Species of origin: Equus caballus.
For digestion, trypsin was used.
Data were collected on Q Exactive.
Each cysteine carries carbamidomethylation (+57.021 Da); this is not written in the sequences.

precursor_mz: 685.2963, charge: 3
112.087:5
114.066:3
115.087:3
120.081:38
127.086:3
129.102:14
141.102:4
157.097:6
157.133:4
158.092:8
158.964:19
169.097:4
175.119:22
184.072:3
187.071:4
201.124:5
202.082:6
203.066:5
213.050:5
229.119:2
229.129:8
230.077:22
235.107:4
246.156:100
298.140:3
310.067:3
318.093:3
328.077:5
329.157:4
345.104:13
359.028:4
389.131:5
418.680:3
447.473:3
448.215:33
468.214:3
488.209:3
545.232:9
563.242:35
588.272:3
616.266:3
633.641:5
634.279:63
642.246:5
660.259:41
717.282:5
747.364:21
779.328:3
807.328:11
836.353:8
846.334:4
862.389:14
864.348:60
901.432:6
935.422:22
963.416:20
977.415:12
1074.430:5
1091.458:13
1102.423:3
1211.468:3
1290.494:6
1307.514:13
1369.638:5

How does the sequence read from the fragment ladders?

The precursor, m/z 685.2963 with charge state 3+, has neutral mass 2052.867 Da.

y ladder (C-terminus first), start = water + proton (19.018):
y1 175.119: +156.101 = R
y2 246.156: +71.037 = A
y4 448.215: +202.059 = maybe A + M, or D + S; order not shown
y5 563.242: +115.027 = D
y6 634.279: +71.037 = A
y7 747.364: +113.085 = L/I
y8 862.389: +115.025 = D
y9 977.415: +115.026 = D
y10 1091.458: +114.043 = N
From the last y ion to the whole peptide (MH+): 962.42 = a gap, left open

For the b series, read from the N-terminus and start from a proton (1.007):
b(n) 329.157: +328.150 = a gap, left open
b(n) 545.232: +216.075 = maybe D + T, or E + S; order not shown
b(n) 660.259: +115.027 = D
b(n) 807.328: +147.069 = F
b(n) 864.348: +57.020 = G
b(n) 963.416: +99.068 = V
b(n) 1307.514: +344.098 = a gap, left open

Together the steps give [328.150][216.075]DFGVNDDLAD[202.059]AR, with each open stretch written as its mass. L = Leu or Ile.

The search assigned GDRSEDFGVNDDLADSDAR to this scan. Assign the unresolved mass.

Gap 328.150 -> GDR (328.150)
Gap 216.075 -> SE (216.075)
Gap 202.059 -> SD (202.059)
Its calculated mass is 2052.862 Da, and the precursor gives 2052.867.

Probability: 0.99
Ions assigned:
246.156  y2
634.279  y6
864.348  b8
660.259  b6
120.081  imm F
563.242  y5
448.215  y4
230.077  internal ND
175.119  y1
935.422  a9
747.364  y7
963.416  b9
862.389  y8
129.102  internal GV-CO
1091.458  y10
345.104  internal NDD
1307.514  b12
977.415  y9
807.328  b7
545.232  b5
158.092  y1-NH3
836.353  a8
229.129  y2-NH3
157.097  internal GV
202.082  internal ND-CO
1290.494  b12-NH3
112.087  imm R-NH3
201.124  internal DL-CO
642.246  b6-H2O
203.066  internal DS
1074.430  y10-NH3
389.131  internal ADSD
846.334  b8-H2O
329.157  b3
187.071  internal AD
318.093  internal DSD
488.209  internal DRSE
616.266  y6-H2O
779.328  a7
229.119  internal DL